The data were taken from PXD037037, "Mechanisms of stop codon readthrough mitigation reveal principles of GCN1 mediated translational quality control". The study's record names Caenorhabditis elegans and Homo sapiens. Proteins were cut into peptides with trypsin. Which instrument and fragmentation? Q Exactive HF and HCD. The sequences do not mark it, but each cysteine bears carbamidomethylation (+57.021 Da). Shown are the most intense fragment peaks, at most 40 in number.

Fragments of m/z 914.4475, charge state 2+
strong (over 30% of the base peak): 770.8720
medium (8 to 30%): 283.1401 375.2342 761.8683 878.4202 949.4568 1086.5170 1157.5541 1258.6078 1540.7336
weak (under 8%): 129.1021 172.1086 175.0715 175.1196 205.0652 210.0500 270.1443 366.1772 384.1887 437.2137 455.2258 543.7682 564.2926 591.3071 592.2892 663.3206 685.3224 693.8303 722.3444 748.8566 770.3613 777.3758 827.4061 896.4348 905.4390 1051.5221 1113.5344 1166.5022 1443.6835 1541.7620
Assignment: SSIPGQTAHATGETDTVR - confident
Modified residues: none
Share of listed intensity explained: 86%
Organism: Caenorhabditis elegans
Measured neutral mass: 1826.880 Da
Stretches of unproven order: G12-E13, T14-D15, T16-V17
Matched peaks: 175.0715 is b2, 175.1196 is y1, 270.1443 is b3-H2O, 283.1401 is internal PGQ, 375.2342 is y3, 384.1887 is internal PGQT, 455.2258 is internal PGQTA, 543.7682 is y10++, 591.3071 is y5, 685.3224 is y13-NH3++, 693.8303 is y13++, 722.3444 is y14++, 761.8683 is y15-H2O++, 770.8720 is y15++, 777.3758 is y7, 827.4061 is y16++, 878.4202 is y8, 905.4390 is precursor-H2O++, 949.4568 is y9, 1051.5221 is b11, 1086.5170 is y10, 1157.5541 is y11, 1258.6078 is y12, 1443.6835 is y14, 1540.7336 is y15